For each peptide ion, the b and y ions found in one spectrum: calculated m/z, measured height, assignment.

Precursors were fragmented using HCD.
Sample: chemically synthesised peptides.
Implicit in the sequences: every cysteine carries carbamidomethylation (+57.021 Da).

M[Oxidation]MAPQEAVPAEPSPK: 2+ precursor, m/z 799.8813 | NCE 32
mz=147.113, relInt=0.03, assignment=y1
mz=244.166, relInt=0.15, assignment=y2
mz=279.083, relInt=0.43, assignment=b2
mz=350.120, relInt=0.27, assignment=b3
mz=428.250, relInt=0.31, assignment=y4
mz=625.325, relInt=0.22, assignment=y12 2+
mz=628.330, relInt=0.02, assignment=y6
mz=660.843, relInt=0.03, assignment=y13 2+
mz=725.383, relInt=1.00, assignment=y7
mz=775.311, relInt=0.02, assignment=b7
mz=824.451, relInt=0.18, assignment=y8
mz=874.380, relInt=0.03, assignment=b8
mz=895.488, relInt=0.18, assignment=y9
mz=1024.531, relInt=0.15, assignment=y10
mz=1152.589, relInt=0.06, assignment=y11
mz=1249.642, relInt=0.33, assignment=y12
mz=1320.679, relInt=0.12, assignment=y13

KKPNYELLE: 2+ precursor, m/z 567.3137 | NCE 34
mz=148.060, relInt=1.00, assignment=y1
mz=257.197, relInt=0.29, assignment=b2
mz=261.145, relInt=0.82, assignment=y2
mz=316.182, relInt=0.01, assignment=b5 2+
mz=354.250, relInt=0.02, assignment=b3
mz=374.229, relInt=0.03, assignment=y3
mz=380.703, relInt=0.18, assignment=b6 2+
mz=437.245, relInt=0.41, assignment=b7 2+
mz=468.293, relInt=0.05, assignment=b4
mz=493.787, relInt=0.13, assignment=b8 2+
mz=503.271, relInt=0.02, assignment=y4
mz=631.356, relInt=0.08, assignment=b5
mz=666.334, relInt=0.01, assignment=y5
mz=760.399, relInt=0.26, assignment=b6
mz=873.483, relInt=0.67, assignment=b7
mz=877.430, relInt=0.04, assignment=y7
mz=986.567, relInt=0.15, assignment=b8
mz=1005.525, relInt=0.01, assignment=y8

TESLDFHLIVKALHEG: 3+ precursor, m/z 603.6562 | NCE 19
mz=205.082, relInt=0.01, assignment=y2
mz=231.098, relInt=0.38, assignment=b2
mz=318.130, relInt=0.04, assignment=b3
mz=327.682, relInt=0.01, assignment=y6 2+
mz=342.141, relInt=0.01, assignment=y3
mz=377.216, relInt=0.01, assignment=y7 2+
mz=415.688, relInt=0.01, assignment=b7 2+
mz=431.214, relInt=0.01, assignment=b4
mz=433.758, relInt=0.01, assignment=y8 2+
mz=455.225, relInt=0.01, assignment=y4
mz=472.230, relInt=0.01, assignment=b8 2+
mz=490.300, relInt=0.01, assignment=y9 2+
mz=526.262, relInt=0.01, assignment=y5
mz=528.772, relInt=0.01, assignment=b9 2+
mz=546.241, relInt=0.02, assignment=b5
mz=558.830, relInt=0.02, assignment=y10 2+
mz=578.306, relInt=0.01, assignment=b10 2+
mz=632.364, relInt=0.06, assignment=y11 2+
mz=654.357, relInt=0.02, assignment=y6
mz=689.878, relInt=0.11, assignment=y12 2+
mz=734.414, relInt=0.01, assignment=b13 2+
mz=746.420, relInt=0.10, assignment=y13 2+
mz=753.425, relInt=0.03, assignment=y7
mz=789.936, relInt=1.00, assignment=y14 2+
mz=802.943, relInt=0.03, assignment=b14 2+
mz=854.457, relInt=0.05, assignment=y15 2+
mz=866.509, relInt=0.02, assignment=y8
mz=943.452, relInt=0.01, assignment=b8
mz=979.594, relInt=0.01, assignment=y9
mz=1056.536, relInt=0.01, assignment=b9
mz=1155.604, relInt=0.01, assignment=b10

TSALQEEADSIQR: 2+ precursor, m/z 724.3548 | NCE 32
mz=175.119, relInt=0.19, assignment=y1
mz=189.087, relInt=0.11, assignment=b2
mz=260.124, relInt=0.53, assignment=b3
mz=303.178, relInt=0.14, assignment=y2
mz=373.208, relInt=0.14, assignment=b4
mz=416.262, relInt=0.07, assignment=y3
mz=501.267, relInt=0.05, assignment=b5
mz=503.294, relInt=0.56, assignment=y4
mz=538.254, relInt=0.03, assignment=y9 2+
mz=618.321, relInt=0.26, assignment=y5
mz=630.309, relInt=0.03, assignment=b6
mz=630.315, relInt=0.03, assignment=y11 2+
mz=689.358, relInt=0.48, assignment=y6
mz=818.400, relInt=0.61, assignment=y7
mz=947.443, relInt=1.00, assignment=y8
mz=1075.501, relInt=0.76, assignment=y9
mz=1188.585, relInt=0.21, assignment=y10
mz=1259.623, relInt=0.08, assignment=y11